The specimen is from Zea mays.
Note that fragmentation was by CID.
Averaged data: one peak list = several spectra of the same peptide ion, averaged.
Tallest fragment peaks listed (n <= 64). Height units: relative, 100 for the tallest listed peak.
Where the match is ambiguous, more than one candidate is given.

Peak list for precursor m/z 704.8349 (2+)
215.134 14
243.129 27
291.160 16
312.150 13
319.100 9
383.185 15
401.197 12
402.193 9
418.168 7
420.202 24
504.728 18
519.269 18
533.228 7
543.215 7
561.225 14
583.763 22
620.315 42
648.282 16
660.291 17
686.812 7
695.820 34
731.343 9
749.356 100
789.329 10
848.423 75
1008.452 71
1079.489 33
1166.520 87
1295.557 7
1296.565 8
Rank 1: LESAC[Carbamidomethyl]VETVESGK 99%
Mods: carbamidomethylation on C5; Elemental formula: C57H97N15O24S; Share of listed intensity explained: 99%; Residues the ladder does not order: S11-K13
Fragment ions: 291.160 -> y3, 420.202 -> y4, 519.269 -> y5, 620.315 -> y6, 749.356 -> y7, 848.423 -> y8, 1008.452 -> y9, 504.728 -> y9²⁺, 1079.489 -> y10, 1166.520 -> y11, 583.763 -> y11²⁺, 1295.557 -> y12, 648.282 -> y12²⁺, 243.129 -> b2, 401.197 -> b4, 561.225 -> b5, 660.291 -> b6, 789.329 -> b7, 402.193 -> y4-H2O, 731.343 -> y7-H2O, 312.150 -> b3-H2O, 383.185 -> b4-H2O, 543.215 -> b5-H2O, 215.134 -> a2, 533.228 -> a5, 695.820 -> prec-H2O²⁺, 319.100 -> internal SAC[Carbamidomethyl], 418.168 -> internal SAC[Carbamidomethyl]V, 1296.565 -> y12 13C